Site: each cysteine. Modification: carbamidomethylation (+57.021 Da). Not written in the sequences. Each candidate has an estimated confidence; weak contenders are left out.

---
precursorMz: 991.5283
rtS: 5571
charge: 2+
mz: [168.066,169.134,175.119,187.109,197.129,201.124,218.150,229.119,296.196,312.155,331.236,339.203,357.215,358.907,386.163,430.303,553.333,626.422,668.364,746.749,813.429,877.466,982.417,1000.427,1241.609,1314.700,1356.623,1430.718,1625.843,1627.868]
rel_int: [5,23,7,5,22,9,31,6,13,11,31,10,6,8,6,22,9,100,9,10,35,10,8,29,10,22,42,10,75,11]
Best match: DLKPVDTENGTADPVVLAK
Certainty: 0.99
Mods: none
Theoretical neutral mass: 1981.0368 Da
Bond coverage: 9 of 18
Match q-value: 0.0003
Interpreted peaks: 169.134 PV-CO internal, 197.129 PV internal, 201.124 a2, 218.150 y2, 229.119 b2, 296.196 PVV internal, 312.155 PVD internal, 331.236 y3, 339.203 b3-H2O, 357.215 b3, 430.303 y4, 553.333 b5, 626.422 y6, 668.364 b6, 813.429 y16^2, 877.466 y17^2, 1241.609 b12, 1314.700 y13, 1356.623 b13, 1625.843 y16

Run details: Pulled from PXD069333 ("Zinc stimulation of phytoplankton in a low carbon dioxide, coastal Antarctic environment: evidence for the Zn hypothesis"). The proteins were cleaved with trypsin. The measurements were made on Orbitrap Fusion.